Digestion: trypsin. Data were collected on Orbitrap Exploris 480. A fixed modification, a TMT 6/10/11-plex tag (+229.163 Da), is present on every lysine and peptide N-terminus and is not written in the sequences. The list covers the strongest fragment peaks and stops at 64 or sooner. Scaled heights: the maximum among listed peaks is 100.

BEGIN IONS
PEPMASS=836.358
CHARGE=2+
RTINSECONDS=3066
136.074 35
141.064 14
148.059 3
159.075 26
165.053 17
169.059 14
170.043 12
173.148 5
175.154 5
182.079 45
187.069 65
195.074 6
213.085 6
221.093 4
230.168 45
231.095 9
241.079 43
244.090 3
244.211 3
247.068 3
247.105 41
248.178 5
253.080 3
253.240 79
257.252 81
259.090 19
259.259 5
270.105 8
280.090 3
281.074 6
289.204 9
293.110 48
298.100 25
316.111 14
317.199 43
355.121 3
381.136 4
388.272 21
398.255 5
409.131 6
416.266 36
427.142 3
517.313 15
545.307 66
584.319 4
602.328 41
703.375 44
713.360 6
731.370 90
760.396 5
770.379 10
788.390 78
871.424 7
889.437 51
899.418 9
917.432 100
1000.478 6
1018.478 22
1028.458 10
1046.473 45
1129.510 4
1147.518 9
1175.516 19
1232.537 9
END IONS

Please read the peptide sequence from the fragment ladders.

The precursor, m/z 836.358 with charge state 2+, has neutral mass 1670.701 Da.

b series (read from the N-terminus; start 1.007, a proton):
b1 317.199: +316.192 = S with the terminal +229.16
b2 416.266: +99.067 = V
b3 545.307: +129.041 = E
b4 602.328: +57.021 = G
b5 731.370: +129.042 = E
b6 788.390: +57.020 = G
b7 917.432: +129.042 = E
b8 1046.473: +129.041 = E
b9 1175.516: +129.043 = E
b10 1232.537: +57.021 = G
Remainder from the last b ion to MH+ minus water: 421.16 = a stretch that the mass alone does not identify

Result: SVEGEGEEEG[421.16], incomplete where a mass is shown.

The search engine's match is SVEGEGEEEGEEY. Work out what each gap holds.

EEY accounts for the 421.16 gap (calc. 421.149).
Its calculated mass is 1670.700 Da, and the precursor gives 1670.701.

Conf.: 99%
Annotation: b7 917.432; b5 731.370; b6 788.390; b3 545.307; int EG 187.069; a7 889.437; y2-H2O 293.110; tag ion 230.168; b8 1046.473; y1 182.079; a5 703.375; b1 317.199; int EE-H2O 241.079; b4 602.328; b2 416.266; immonium Y 136.074; int EG-CO 159.075; int EGE-H2O 298.100; a8 1018.478; a2 388.272; int EE 259.090; b9 1175.516; a3 517.313; int EGE 316.111; int EG-H2O 169.059; b8-H2O 1028.458; b6-H2O 770.379; b7-H2O 899.418; b10 1232.537; int EE-CO 231.095; a9 1147.518; a1 289.204; b5-H2O 713.360; a6 760.396; b2-H2O 398.255; b4-H2O 584.319; int GEG 244.090